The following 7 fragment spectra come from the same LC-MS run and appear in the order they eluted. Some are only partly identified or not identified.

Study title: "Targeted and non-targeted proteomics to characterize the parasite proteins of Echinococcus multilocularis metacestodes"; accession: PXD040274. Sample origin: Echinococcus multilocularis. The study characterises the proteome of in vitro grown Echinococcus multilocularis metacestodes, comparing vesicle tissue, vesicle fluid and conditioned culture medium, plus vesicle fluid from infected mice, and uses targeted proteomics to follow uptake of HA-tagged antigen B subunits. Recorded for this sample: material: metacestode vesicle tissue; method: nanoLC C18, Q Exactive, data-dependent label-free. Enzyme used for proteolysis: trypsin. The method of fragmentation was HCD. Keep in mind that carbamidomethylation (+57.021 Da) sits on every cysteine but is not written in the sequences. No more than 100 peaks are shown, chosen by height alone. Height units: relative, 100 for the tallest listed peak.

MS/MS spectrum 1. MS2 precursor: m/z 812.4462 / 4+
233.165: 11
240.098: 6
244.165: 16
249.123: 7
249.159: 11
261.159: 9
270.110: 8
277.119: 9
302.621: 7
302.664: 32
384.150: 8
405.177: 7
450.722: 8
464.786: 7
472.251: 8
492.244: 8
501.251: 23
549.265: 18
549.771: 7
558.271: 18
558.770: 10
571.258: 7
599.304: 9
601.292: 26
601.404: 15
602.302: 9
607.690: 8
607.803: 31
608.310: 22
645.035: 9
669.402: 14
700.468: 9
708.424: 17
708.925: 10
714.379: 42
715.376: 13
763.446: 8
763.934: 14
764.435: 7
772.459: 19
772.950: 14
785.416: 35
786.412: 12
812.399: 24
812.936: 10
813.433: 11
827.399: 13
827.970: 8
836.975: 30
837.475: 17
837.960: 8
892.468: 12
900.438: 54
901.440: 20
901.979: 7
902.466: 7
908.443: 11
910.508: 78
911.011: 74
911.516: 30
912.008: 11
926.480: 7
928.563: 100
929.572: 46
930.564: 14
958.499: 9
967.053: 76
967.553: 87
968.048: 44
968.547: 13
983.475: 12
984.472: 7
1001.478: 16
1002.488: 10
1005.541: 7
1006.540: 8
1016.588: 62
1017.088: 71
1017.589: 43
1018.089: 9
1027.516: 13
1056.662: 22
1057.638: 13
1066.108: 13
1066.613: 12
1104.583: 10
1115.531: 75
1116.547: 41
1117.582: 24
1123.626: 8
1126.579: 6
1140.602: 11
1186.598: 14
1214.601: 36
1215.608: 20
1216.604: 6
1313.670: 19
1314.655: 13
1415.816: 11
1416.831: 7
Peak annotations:
- y5, 601.404
- y6, 700.468
- y8, 928.563
- y8(2+), 464.786
- y9, 1056.662
- y13(2+), 708.424
- y14(2+), 772.459
- y15(2+), 836.975
- y16(2+), 910.508
- y17(2+), 967.053
- y17(3+), 645.035
- y18(2+), 1016.588
- y19(2+), 1066.108
- b4, 472.251
- b5, 601.292
- b6, 714.379
- b7, 785.416
- b8, 900.438
- b8(2+), 450.722
- b9, 1001.478
- b9(2+), 501.251
- b10, 1115.531
- b10(2+), 558.271
- b11, 1214.601
- b11(2+), 607.803
- b12, 1313.670
- y14-H2O(2+), 763.446
- y14-NH3(2+), 763.934
- y15-H2O(2+), 827.970
- b9-H2O, 983.475
- b9-H2O(2+), 492.244
- b10-H2O(2+), 549.265
- b24-NH3(2+), 1314.655
- a11, 1186.598
- internal-IF-CO, 233.165
- internal-FE-CO, 249.123
- internal-IF, 261.159
- internal-FE, 277.119
- internal-FEQ, 405.177
- b10-H2O(2+) iso1, 549.771
- b10(2+) iso1, 558.770
- y13(2+) iso1, 708.925
- b6 iso1, 715.376
- y14-NH3(2+) iso1, 764.435
- b7 iso1, 786.412
- y15(2+) iso1, 837.475
- b8 iso1, 901.440
- y16(2+) iso1, 911.011
- y16(2+) iso2, 911.516
- y8 iso1, 929.572
- y17(2+) iso1, 967.553
- y17(2+) iso2, 968.048
- y17(2+) iso3, 968.547
- b9-H2O iso1, 984.472
- b9 iso1, 1002.488
- y18(2+) iso1, 1017.088
- y18(2+) iso2, 1017.589
- y18(2+) iso3, 1018.089
- y19(2+) iso1, 1066.613
- b11 iso1, 1215.608
- b11 iso2, 1216.604
Putative IDs:
  VRTDEIADTNVVIFEQGSSKKPMVTLVIR picked at isotope +1, very strong, 99%
Monoisotopic mass: 3244.7489 Da | Bonds covered: 17 of 28 | Species: Echinococcus multilocularis

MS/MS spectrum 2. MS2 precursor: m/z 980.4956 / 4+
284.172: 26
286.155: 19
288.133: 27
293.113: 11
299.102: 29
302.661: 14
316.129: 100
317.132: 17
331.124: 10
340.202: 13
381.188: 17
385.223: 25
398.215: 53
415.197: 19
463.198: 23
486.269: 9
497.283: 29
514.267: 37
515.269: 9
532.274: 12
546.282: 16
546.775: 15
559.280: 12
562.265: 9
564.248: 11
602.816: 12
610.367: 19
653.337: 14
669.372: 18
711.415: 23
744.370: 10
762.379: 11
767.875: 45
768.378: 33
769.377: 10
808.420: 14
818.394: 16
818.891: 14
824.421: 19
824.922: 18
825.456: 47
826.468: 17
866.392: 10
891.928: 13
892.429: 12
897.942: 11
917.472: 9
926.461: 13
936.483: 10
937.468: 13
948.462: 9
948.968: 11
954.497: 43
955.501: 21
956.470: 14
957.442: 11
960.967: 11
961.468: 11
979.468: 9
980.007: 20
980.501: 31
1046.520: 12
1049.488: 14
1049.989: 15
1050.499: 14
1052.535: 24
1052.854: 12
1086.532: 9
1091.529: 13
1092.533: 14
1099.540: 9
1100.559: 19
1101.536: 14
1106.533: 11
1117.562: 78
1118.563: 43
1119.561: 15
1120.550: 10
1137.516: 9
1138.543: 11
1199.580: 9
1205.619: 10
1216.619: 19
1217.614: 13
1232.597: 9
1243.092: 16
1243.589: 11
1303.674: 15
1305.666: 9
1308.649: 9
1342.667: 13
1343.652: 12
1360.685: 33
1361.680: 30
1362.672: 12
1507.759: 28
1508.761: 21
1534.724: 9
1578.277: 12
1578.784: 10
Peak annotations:
- y2, 284.172
- y3, 398.215
- y4, 497.283
- y5, 610.367
- y6, 711.415
- y7, 825.456
- y8, 954.497
- y9, 1117.562
- y9(2+), 559.280
- y11, 1303.674
- y12, 1360.685
- y13, 1507.759
- b3, 385.223
- b4, 514.267
- b6, 762.379
- y3-NH3, 381.188
- y8-H2O, 936.483
- y8-NH3, 937.468
- y12-H2O, 1342.667
- y12-NH3, 1343.652
- y20-NH3(2+), 1092.533
- b6-H2O, 744.370
- a4, 486.269
- internal-VW, 286.155
- internal-WE-CO, 288.133
- internal-YE, 293.113
- internal-WE, 316.129
- internal-TGGD, 331.124
- internal-VWE, 415.197
- internal-WEF, 463.198
- internal-VWEF, 562.265
- internal-WEFT, 564.248
- internal-PNSTLR, 669.372
- internal-WE iso1, 317.132
- b4 iso1, 515.269
- y8 iso1, 955.501
- y9 iso1, 1118.563
- y9 iso2, 1119.561
- y12 iso1, 1361.680
- y13 iso1, 1508.761
Putative IDs:
  VVWEFTPNSTLRPGMHITGGDIFGSVYENTLVNHK picked at isotope +3, moderate, 75%
  VVWEFTPN[+0.9840]STLRPGMHITGGDIFGSVYENTLVNHK picked at isotope +2, very weak, 15%
The 1 Da shift has two readings: isotope or deamidation.
Species: Echinococcus multilocularis

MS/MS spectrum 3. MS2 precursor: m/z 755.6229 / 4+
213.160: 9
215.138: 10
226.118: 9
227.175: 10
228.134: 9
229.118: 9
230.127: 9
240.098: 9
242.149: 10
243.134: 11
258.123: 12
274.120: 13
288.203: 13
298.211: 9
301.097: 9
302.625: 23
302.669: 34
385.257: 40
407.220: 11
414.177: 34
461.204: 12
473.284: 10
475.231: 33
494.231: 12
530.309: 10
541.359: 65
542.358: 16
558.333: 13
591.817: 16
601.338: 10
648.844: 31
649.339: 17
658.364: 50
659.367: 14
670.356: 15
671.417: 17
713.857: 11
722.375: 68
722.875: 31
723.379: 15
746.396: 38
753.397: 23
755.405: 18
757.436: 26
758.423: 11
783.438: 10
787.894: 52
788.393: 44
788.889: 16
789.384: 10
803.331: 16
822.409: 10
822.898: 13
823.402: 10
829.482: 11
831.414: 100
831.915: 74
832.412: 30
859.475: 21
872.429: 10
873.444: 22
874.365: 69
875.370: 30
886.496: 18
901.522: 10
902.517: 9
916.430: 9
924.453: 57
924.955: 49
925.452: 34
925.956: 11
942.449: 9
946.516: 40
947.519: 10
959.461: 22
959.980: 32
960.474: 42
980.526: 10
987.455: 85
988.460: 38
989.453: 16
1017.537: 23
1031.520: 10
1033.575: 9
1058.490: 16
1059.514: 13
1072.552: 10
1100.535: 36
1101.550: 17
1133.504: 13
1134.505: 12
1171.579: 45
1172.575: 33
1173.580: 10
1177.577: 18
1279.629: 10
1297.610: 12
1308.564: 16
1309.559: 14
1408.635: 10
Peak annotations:
- y2, 288.203
- y3, 385.257
- y4, 541.359
- y10(2+), 591.817
- y11(2+), 648.844
- y12(2+), 722.375
- y13(2+), 787.894
- y14(2+), 831.414
- y15(2+), 924.453
- y16(2+), 959.980
- b3, 414.177
- b6, 803.331
- b7, 874.365
- b8, 987.455
- b8(2+), 494.231
- b9, 1100.535
- b10, 1171.579
- y6-NH3, 753.397
- y8-NH3, 980.526
- y11-NH3, 1279.629
- y14-H2O(2+), 822.409
- y14-NH3(2+), 822.898
- b12-H2O(2+), 713.857
- a8, 959.461
- a9, 1072.552
- internal-LL, 227.175
- internal-NI, 228.134
- internal-AW-CO, 230.127
- internal-AW, 258.123
- internal-WS, 274.120
- internal-ALL, 298.211
- internal-PYEA, 461.204
- y4 iso1, 542.358
- y12(2+) iso1, 722.875
- y12(2+) iso2, 723.379
- y13(2+) iso1, 788.393
- y13(2+) iso2, 788.889
- y13(2+) iso3, 789.384
- y14-NH3(2+) iso1, 823.402
- y14(2+) iso1, 831.915
- y14(2+) iso2, 832.412
- b7 iso1, 875.370
- y15(2+) iso1, 924.955
- y15(2+) iso2, 925.452
- y15(2+) iso3, 925.956
- y16(2+) iso1, 960.474
- b8 iso1, 988.460
- b10 iso1, 1172.575
- b10 iso2, 1173.580
Putative IDs:
  FEHPYEALLAWSMFNGQNINDRPIR picked at isotope +1, very strong, 99%
Monoisotopic mass: 3017.4606 Da | Bonds covered: 14 of 24 | Species: Echinococcus multilocularis

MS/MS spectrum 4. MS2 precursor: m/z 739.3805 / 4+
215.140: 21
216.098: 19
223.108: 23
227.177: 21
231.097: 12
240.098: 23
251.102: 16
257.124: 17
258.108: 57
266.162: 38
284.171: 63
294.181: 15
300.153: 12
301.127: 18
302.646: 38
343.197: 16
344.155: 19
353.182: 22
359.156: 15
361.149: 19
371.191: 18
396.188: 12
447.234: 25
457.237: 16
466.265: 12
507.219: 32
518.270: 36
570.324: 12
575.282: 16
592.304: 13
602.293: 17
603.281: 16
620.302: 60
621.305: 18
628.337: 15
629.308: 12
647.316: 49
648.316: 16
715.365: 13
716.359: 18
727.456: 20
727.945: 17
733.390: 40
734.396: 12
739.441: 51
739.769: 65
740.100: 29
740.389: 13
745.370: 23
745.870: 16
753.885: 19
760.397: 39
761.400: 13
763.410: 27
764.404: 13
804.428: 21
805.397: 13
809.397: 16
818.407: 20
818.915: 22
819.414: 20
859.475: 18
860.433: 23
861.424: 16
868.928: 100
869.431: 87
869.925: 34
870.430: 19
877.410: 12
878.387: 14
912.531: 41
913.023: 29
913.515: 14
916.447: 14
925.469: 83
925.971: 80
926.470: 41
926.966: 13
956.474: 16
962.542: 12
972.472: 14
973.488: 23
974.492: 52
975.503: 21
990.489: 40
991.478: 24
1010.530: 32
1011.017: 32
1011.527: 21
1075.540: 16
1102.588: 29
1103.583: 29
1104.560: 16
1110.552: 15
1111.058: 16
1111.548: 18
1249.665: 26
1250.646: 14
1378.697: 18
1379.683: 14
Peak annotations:
- y2, 284.171
- y3, 447.234
- y4, 518.270
- y5, 647.316
- y6, 760.397
- y7, 859.475
- y8, 974.492
- y9, 1102.588
- y10, 1249.665
- y11, 1378.697
- y12(2+), 753.885
- y13(2+), 818.407
- y14(2+), 868.928
- y15(2+), 925.469
- y17(2+), 1010.530
- y19(2+), 1110.552
- b2, 251.102
- b4, 507.219
- b5, 620.302
- b6, 733.390
- b7, 804.428
- b9, 990.489
- b10, 1103.583
- y2-H2O, 266.162
- y5-H2O, 629.308
- y8-H2O, 956.474
- y12-NH3(2+), 745.370
- y13-H2O(2+), 809.397
- y16-NH3(2+), 973.488
- b3-H2O, 361.149
- b5-H2O, 602.293
- b5-NH3, 603.281
- b6-H2O, 715.365
- b6-NH3, 716.359
- b8-NH3, 916.447
- b9-H2O, 972.472
- a2, 223.108
- a5, 592.304
- internal-IT, 215.140
- internal-SQ, 216.098
- internal-LL, 227.177
- internal-TE, 231.097
- internal-EQ-H2O, 240.098
- internal-QQ, 257.124
- internal-EQ, 258.108
- internal-EGI, 300.153
- internal-YH, 301.127
- internal-KDV, 343.197
- internal-SQQ, 344.155
- internal-TEQ, 359.156
- internal-LAEG, 371.191
- internal-SQQL, 457.237
- b5 iso1, 621.305
- y5 iso1, 648.316
- b6 iso1, 734.396
- y12-NH3(2+) iso1, 745.870
- y6 iso1, 761.400
- y13(2+) iso1, 818.915
- y13(2+) iso2, 819.414
- y14(2+) iso1, 869.431
- y14(2+) iso2, 869.925
- y14(2+) iso3, 870.430
- y15(2+) iso1, 925.971
- y15(2+) iso2, 926.470
- y15(2+) iso3, 926.966
- y8 iso1, 975.503
- y19(2+) iso1, 1111.058
Putative IDs:
  YSQQLLAEGIITEQEFKDVIEAYHK picked at isotope +2, very strong, 99%
Monoisotopic mass: 2951.4917 Da | Bonds covered: 21 of 24 | Species: Echinococcus multilocularis

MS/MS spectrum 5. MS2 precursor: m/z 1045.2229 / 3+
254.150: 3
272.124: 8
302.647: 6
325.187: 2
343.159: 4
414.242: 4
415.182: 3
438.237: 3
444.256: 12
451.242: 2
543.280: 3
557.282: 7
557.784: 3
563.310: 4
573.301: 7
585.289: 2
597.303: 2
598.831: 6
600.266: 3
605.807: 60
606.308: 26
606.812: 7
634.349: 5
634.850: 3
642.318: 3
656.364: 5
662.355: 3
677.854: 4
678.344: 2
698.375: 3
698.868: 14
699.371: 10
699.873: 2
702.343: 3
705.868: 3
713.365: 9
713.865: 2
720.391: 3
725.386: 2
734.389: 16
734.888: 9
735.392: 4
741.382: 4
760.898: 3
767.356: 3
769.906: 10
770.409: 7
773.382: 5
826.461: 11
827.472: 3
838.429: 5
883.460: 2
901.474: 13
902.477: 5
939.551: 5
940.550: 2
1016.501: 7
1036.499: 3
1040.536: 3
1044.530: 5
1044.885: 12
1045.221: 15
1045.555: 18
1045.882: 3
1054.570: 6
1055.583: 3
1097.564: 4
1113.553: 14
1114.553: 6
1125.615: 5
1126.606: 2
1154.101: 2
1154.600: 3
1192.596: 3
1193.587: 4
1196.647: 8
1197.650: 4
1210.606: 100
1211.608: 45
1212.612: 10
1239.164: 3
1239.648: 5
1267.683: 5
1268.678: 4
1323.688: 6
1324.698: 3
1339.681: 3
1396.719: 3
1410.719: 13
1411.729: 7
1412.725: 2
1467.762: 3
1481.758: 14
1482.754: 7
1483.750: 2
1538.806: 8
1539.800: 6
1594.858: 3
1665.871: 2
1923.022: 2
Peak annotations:
- y4, 444.256
- y5, 573.301
- y6, 702.343
- y7, 773.382
- y8, 901.474
- y8(2+), 451.242
- y9, 1016.501
- y10, 1113.553
- y10(2+), 557.282
- y11, 1210.606
- y11(2+), 605.807
- y12, 1323.688
- y12(2+), 662.355
- y13, 1410.719
- y13(2+), 705.868
- y14, 1481.758
- y14(2+), 741.382
- y15, 1594.858
- y16, 1665.871
- y22(2+), 1097.564
- y23(2+), 1154.101
- y25(2+), 1239.164
- b4, 414.242
- b5, 543.280
- b6, 656.364
- b8, 826.461
- b9, 939.551
- b10, 1054.570
- b11, 1125.615
- b11(2+), 563.310
- b12, 1196.647
- b12(2+), 598.831
- b13, 1267.683
- b13(2+), 634.349
- b14, 1396.719
- b14(2+), 698.868
- b15, 1467.762
- b15(2+), 734.389
- b16, 1538.806
- b16(2+), 769.906
- b20, 1923.022
- y6-NH3(2+), 343.159
- y8-H2O, 883.460
- y11-H2O, 1192.596
- y11-NH3, 1193.587
- y11-NH3(2+), 597.303
- b15-H2O(2+), 725.386
- b16-H2O(2+), 760.898
- p(3+), 1044.885
- internal-AAE, 272.124
- internal-LGDE, 415.182
- internal-PPDK, 438.237
- y10(2+) iso1, 557.784
- y11(2+) iso1, 606.308
- y11(2+) iso2, 606.812
- b13(2+) iso1, 634.850
- b14(2+) iso1, 699.371
- b14(2+) iso2, 699.873
- b15(2+) iso1, 734.888
- b15(2+) iso2, 735.392
- b16(2+) iso1, 770.409
- b8 iso1, 827.472
- y8 iso1, 902.477
- b9 iso1, 940.550
- p(3+) iso1, 1045.221
- p(3+) iso2, 1045.555
- p(3+) iso3, 1045.882
- y10 iso1, 1114.553
- y23(2+) iso1, 1154.600
- b12 iso1, 1197.650
- y11 iso1, 1211.608
- y11 iso2, 1212.612
- b13 iso1, 1268.678
- y12 iso1, 1324.698
- y13 iso1, 1411.729
- y13 iso2, 1412.725
- y14 iso1, 1482.754
- y14 iso2, 1483.750
- b16 iso1, 1539.800
Putative IDs:
  KLGDELGLLDAAAEAAIASLPPDKAEEPTAR picked at isotope +1, very strong, 99%
Monoisotopic mass: 3131.6350 Da | Bonds covered: 23 of 30 | Species: Echinococcus multilocularis

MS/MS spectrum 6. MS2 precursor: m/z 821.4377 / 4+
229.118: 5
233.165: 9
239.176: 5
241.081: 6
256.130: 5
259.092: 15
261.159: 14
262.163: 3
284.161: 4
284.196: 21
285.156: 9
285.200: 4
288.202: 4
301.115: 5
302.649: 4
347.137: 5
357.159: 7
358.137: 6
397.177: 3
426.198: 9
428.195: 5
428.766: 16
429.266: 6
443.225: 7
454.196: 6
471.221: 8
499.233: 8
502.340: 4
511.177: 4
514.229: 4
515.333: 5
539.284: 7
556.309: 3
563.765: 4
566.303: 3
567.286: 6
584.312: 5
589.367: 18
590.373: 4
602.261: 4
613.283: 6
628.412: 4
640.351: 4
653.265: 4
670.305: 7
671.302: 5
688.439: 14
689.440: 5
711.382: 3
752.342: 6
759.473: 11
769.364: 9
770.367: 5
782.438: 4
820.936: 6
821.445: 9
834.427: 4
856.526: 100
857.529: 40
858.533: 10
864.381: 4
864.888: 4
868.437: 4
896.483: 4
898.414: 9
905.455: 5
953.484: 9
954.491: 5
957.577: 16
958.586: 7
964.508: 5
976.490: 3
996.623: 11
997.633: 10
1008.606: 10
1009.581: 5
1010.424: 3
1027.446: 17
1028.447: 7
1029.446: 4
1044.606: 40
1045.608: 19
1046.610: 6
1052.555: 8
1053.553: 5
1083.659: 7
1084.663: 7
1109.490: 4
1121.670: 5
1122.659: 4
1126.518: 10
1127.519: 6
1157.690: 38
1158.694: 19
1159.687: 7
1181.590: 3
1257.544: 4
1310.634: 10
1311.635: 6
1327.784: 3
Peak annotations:
- y2, 288.202
- y4, 502.340
- y5, 589.367
- y6, 688.439
- y7, 759.473
- y8, 856.526
- y8(2+), 428.766
- y9, 957.577
- y10, 1044.606
- y11, 1157.690
- y13, 1327.784
- b3, 284.196
- b6, 640.351
- b7, 711.382
- b8, 782.438
- b9, 896.483
- b10, 953.484
- b11, 1052.555
- b12, 1181.590
- b13, 1310.634
- p(4+), 820.936
- internal-VE, 229.118
- internal-EE-H2O, 241.081
- internal-EE, 259.092
- internal-NGI, 285.156
- internal-GEN, 301.115
- internal-PVC, 357.159
- internal-GENG, 358.137
- internal-PVCA, 428.195
- internal-PVCAA, 499.233
- b3 iso1, 285.200
- y8(2+) iso1, 429.266
- y5 iso1, 590.373
- y6 iso1, 689.440
- y8 iso1, 857.529
- y8 iso2, 858.533
- b10 iso1, 954.491
- y9 iso1, 958.586
- y10 iso1, 1045.608
- y10 iso2, 1046.610
- b11 iso1, 1053.553
- y11 iso1, 1158.694
- y11 iso2, 1159.687
- b13 iso1, 1311.635
Putative IDs:
  AIVPVCAANGVEEVMIGENGILSTPAVSTIIR picked at isotope +2, moderate, 70%
  AIVPVCAANGVEEVMIGEN[+0.9840]GILSTPAVSTIIR picked at isotope +1, very weak, 25%
The 1 Da shift has two readings: isotope or deamidation.
Species: Echinococcus multilocularis

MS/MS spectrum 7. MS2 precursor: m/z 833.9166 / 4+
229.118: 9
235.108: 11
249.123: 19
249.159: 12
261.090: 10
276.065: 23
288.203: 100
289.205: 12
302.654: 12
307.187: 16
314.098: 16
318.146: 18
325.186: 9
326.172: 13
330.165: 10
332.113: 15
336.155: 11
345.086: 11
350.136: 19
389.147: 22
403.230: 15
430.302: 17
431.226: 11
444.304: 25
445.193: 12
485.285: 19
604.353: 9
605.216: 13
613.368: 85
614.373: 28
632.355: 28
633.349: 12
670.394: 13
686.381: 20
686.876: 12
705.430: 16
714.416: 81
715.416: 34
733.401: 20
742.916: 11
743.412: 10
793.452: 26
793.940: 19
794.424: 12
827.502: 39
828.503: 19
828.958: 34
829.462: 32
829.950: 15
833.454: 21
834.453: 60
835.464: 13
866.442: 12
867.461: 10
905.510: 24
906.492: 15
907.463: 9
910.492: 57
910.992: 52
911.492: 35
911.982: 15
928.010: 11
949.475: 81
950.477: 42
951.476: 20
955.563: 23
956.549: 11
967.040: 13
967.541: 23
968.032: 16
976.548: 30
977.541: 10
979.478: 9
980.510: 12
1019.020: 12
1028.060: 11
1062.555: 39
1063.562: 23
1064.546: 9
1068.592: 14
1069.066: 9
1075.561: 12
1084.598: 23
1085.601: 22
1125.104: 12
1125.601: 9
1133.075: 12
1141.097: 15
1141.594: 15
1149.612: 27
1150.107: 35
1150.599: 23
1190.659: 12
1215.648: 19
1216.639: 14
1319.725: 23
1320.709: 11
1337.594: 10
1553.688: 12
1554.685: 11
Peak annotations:
- y2, 288.203
- y3, 403.230
- y5, 613.368
- y5(2+), 307.187
- y6, 714.416
- y7, 827.502
- y8, 955.563
- y9, 1084.598
- y10, 1215.648
- b4, 485.285
- b5, 632.355
- b6, 733.401
- b8, 949.475
- b9, 1062.555
- b13, 1553.688
- a5, 604.353
- internal-YAT-H2O, 318.146
- internal-PLD, 326.172
- internal-TDL, 330.165
- internal-YAT, 336.155
- internal-DLC, 389.147
- internal-DSEI, 445.193
- y2 iso1, 289.205
- y5 iso1, 614.373
- y6 iso1, 715.416
- y7 iso1, 828.503
- b8 iso1, 950.477
- b8 iso2, 951.476
- b9 iso1, 1063.562
- y9 iso1, 1085.601
- b13 iso1, 1554.685
Putative IDs:
  RLTNFTTDLCDSEIYATLMEQITPLDLR picked at isotope +3, very strong, 99%
Monoisotopic mass: 3328.6319 Da | Bonds covered: 14 of 27 | Species: Echinococcus multilocularis